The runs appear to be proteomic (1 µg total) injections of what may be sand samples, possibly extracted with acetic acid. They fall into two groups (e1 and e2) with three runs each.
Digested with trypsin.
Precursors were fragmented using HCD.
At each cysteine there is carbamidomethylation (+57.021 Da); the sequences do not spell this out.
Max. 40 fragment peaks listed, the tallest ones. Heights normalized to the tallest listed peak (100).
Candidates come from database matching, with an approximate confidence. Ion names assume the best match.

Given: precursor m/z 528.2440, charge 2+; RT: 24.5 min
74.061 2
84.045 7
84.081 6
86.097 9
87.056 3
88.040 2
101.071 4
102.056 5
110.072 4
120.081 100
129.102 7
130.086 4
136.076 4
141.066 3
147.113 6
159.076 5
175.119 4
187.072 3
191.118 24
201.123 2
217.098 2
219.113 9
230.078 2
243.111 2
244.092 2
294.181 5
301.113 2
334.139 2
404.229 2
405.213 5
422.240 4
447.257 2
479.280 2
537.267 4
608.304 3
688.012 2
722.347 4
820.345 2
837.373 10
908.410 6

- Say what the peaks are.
  147.113  y1 +K
294.181  y2 +F
422.240  y3 +Q
537.267  y4 +D
608.304  y5 +A
722.347  y6 +N
837.373  y7 +D
908.410  y8 +A
219.113  b2 +FA
334.139  b3 +D
129.102  y1-H2O
130.086  y1-NH3
404.229  y3-H2O
405.213  y3-NH3
820.345  y7-NH3
191.118  a2
159.076  internal-AD-CO
187.072  internal-AD
230.078  internal-DN
244.092  internal-DQ
301.113  internal-ADN
84.045  imm(Q-NH3)
84.081  imm(K-NH3)
87.056  imm(N)
88.040  imm(D)
101.071  imm(Q)
120.081  imm(F)

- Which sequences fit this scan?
  FADNADQFK
P(correct): 0.99
Alternative assignments: none in contention